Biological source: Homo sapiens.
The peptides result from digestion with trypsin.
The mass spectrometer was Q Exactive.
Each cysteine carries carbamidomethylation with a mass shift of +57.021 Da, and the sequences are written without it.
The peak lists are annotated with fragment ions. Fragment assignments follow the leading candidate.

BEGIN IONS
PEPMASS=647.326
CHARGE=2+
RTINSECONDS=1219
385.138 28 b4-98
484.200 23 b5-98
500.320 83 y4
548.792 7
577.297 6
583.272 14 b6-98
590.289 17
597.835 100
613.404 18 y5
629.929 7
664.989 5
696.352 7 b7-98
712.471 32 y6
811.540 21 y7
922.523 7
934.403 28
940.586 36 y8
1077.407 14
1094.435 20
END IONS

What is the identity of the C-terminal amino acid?
Lysine (K)

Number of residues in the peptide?
The peptide is 11 residues long.

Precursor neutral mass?
By the relation M = (m/z − 1.00728) × 2, M is 1292.637 Da.

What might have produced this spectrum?
S(ph)GEEVVIPQKK [99%]

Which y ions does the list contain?
y4, y5, y6, y7 and y8.

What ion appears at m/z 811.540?
mz=811.540; ion=y7; description=the last 7 residues (VVIPQKK), charge 1+